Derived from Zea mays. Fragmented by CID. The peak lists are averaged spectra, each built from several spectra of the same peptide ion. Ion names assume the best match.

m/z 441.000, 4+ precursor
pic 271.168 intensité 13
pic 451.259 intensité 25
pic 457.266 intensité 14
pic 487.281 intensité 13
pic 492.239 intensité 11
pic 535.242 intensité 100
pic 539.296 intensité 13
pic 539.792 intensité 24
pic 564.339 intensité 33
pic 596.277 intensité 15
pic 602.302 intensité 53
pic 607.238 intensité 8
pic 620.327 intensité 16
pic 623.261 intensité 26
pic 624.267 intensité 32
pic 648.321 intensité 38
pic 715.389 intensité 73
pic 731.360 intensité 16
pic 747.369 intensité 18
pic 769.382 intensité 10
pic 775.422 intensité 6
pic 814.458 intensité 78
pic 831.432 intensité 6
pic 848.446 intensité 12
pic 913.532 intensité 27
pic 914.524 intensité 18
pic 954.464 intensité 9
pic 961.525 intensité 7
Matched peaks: 487.281 (y4) | 602.302 (y5) | 715.389 (y6) | 814.458 (y7) | 913.532 (y8) | 457.266 (y8^2+) | 535.242 (b5) | 648.321 (b6) | 848.446 (b8) | 731.360 (b7-H2O) | 620.327 (a6) | 914.524 (y8 13C)
Proposed peptide: KYGADITVVVIDDKPK 90%
Modifications: none | Molecular formula: C80H133N19O25 | Calculated monoisotopic mass: 1759.9720 Da | Share of listed intensity explained: 64% | Bond coverage: 7 of 15 | Order taken from the database: K1-D5, T7-V8, D13-K16